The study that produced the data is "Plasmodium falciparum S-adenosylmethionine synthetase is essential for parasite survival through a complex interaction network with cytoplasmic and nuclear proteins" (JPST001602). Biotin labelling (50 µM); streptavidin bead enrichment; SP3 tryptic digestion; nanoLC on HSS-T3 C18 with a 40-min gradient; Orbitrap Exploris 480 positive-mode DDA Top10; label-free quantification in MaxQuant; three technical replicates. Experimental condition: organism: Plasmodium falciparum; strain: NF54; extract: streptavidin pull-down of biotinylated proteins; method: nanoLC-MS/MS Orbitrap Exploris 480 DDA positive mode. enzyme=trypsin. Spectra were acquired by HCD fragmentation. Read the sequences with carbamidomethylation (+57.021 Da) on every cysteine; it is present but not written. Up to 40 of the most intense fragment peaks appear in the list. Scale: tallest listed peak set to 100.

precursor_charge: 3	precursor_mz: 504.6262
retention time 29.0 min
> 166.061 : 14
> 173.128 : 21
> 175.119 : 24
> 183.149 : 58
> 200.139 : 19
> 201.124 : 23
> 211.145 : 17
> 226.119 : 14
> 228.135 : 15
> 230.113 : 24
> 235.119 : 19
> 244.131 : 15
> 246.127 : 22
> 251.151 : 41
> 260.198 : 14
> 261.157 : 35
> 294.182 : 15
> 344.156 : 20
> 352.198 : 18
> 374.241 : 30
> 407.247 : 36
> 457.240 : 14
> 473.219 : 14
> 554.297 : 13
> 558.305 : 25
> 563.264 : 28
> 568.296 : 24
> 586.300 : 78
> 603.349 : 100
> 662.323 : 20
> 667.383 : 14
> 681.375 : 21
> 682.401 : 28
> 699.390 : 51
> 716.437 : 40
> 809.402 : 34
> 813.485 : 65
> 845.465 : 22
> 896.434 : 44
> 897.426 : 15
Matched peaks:
260.198: y2
374.241: y3
603.349: y5
716.437: y6
813.485: y7
407.247: y7^2
251.151: b2
352.198: b3
586.300: b5
699.390: b6
681.375: b6-H2O
558.305: a5
183.149: int(LP-CO)
200.139: int(NI-CO)
211.145: int(LP)
228.135: int(NI)
230.113: int(TQ)
344.156: int(TQN)
457.240: int(ITQN)
473.219: int(HTYA)
554.297: int(PITQN)
667.383: int(PITQNI)
Interpretation: LHTYALPITQNIK - secure, 99%
Modified residues: none | Elemental formula: C70H114N18O19 | Measured neutral mass: 1510.857 Da